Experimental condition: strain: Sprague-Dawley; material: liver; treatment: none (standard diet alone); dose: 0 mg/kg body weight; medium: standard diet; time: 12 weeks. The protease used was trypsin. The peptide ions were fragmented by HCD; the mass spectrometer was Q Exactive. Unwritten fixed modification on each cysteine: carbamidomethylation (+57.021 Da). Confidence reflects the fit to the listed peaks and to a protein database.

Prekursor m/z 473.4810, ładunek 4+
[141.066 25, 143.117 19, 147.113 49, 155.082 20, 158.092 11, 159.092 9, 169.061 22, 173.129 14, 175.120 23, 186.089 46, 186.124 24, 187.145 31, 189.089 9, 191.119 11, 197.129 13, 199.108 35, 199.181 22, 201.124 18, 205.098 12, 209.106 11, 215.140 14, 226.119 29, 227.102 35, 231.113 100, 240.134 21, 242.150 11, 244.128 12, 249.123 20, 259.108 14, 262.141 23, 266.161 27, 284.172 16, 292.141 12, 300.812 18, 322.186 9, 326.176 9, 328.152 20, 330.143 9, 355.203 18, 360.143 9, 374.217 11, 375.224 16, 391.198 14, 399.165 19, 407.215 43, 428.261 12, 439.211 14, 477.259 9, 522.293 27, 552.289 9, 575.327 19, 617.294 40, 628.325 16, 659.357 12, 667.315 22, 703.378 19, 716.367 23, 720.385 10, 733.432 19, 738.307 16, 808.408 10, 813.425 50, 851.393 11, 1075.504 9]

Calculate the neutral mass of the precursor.
Computed: 1889.895 Da. Method: (m/z − 1.00728) × 4.

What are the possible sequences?
EFANPEKFDPGHFLDK (confidence 99%)

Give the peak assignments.
147.113 → y1
262.141 → y2
375.224 → y3
522.293 → y4
659.357 → y5
716.367 → y6
813.425 → y7
407.215 → y7++
1075.504 → y9
244.128 → y2-H2O
259.108 → b2-H2O
330.143 → b3-H2O
249.123 → a2
292.141 → internal PGH
391.198 → internal KFD
439.211 → internal PGHF
552.289 → internal PGHFL
617.294 → internal PEKFD
667.315 → internal PGHFLD

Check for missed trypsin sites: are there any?
Missed cleavages: 1; C-terminal to K7.